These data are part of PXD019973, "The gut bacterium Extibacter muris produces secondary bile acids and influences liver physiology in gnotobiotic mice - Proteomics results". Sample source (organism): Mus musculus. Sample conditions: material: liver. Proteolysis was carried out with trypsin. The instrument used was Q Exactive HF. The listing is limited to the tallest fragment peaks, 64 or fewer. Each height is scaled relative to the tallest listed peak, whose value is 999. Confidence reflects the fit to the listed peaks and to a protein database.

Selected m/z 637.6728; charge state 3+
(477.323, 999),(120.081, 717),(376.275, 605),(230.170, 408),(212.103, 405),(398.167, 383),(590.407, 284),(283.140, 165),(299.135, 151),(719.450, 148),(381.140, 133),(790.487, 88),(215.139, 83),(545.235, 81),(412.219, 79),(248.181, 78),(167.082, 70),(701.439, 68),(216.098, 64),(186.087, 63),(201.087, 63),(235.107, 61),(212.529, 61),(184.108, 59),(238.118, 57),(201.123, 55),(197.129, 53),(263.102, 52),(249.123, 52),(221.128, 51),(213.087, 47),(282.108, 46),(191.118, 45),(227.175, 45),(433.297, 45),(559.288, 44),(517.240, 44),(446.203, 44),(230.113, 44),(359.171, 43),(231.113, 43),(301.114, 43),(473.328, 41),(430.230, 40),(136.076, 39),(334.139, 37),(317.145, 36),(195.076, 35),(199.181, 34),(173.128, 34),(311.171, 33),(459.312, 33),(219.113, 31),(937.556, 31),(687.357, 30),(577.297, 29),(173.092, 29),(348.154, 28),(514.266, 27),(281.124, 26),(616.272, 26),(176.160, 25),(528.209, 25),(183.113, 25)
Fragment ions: 376.275 -> y1 +K[TMT6plex]; 477.323 -> y2 +T; 590.407 -> y3 +I; 719.450 -> y4 +E; 790.487 -> y5 +A; 937.556 -> y6 +F; 201.123 -> b2 +LS; 430.230 -> b4 +QT; 577.297 -> b5 +F; 459.312 -> y2-H2O; 701.439 -> y4-H2O; 183.113 -> b2-H2O; 311.171 -> b3-H2O; 412.219 -> b4-H2O; 559.288 -> b5-H2O; 173.128 -> a2; 173.092 -> int(AE-CO); 184.108 -> int(PN-CO); 186.087 -> int(NA); 191.118 -> int(FA-CO); 197.129 -> int(IT-H2O); 201.087 -> int(AE); 212.103 -> int(PN); 215.139 -> int(IT); 216.098 -> int(SQ); 219.113 -> int(FA); 221.128 -> int(TF-CO); 230.113 -> int(QT); 231.113 -> int(TF-H2O); 235.107 -> int(DF-CO); 249.123 -> int(TF); 263.102 -> int(DF); 283.140 -> int(PNA); 299.135 -> int(SQT-H2O); 301.114 -> int(NAD); 317.145 -> int(SQT); 334.139 -> int(ADF); 348.154 -> int(FAE); 359.171 -> int(FPN); 398.167 -> int(PNAD); 545.235 -> int(PNADF); 616.272 -> int(PNADFA); 120.081 -> Imm-F; 230.170 -> whole tag
Proposed peptide: LSQTFPNADFAEITK[TMT6plex]
Match confidence: almost certain
PTMs: a TMT 6/10/11-plex tag on K15
Calculated monoisotopic mass: 1909.9988 Da
Cleavages seen: 9 of 14
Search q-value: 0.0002
Protein match: Albumin (Alb, P07724)
Position in protein: 243-257
Species: Mus musculus
Measured neutral mass: 1909.997 Da